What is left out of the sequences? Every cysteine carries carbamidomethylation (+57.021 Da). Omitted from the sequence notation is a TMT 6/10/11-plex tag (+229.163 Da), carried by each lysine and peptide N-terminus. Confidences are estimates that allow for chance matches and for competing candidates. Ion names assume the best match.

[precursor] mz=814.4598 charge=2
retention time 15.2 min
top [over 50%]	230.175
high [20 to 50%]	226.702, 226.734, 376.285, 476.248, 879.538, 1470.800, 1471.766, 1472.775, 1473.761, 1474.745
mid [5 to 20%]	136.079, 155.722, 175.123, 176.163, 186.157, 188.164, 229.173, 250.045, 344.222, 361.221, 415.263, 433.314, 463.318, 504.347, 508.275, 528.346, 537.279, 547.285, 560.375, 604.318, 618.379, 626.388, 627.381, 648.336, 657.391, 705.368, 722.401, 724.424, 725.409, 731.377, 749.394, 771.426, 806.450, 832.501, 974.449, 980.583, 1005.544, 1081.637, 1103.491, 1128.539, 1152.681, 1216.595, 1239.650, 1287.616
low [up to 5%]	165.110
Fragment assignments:
  376.285 y1 +K
  463.318 y2 +S
  560.375 y3 +P
  879.538 y6 +TAF
  980.583 y7 +T
  1081.637 y8 +T
  648.336 b4
  749.394 b5 +T
  731.377 b5-H2O
  230.175 intact tag
Top hit: STETTTAFPSK
Confidence in the match: 99%
Close rivals: n/a
Modified residues: only the fixed ones
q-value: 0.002
Neutral mass: 1626.905 Da

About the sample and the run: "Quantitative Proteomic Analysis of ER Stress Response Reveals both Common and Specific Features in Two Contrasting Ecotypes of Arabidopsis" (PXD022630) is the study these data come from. Sample source (organism): Arabidopsis thaliana. Conditions of this sample: material: whole seedlings. The proteins underwent trypsin digestion. The spectra come from Q Exactive, and fragmentation was by HCD.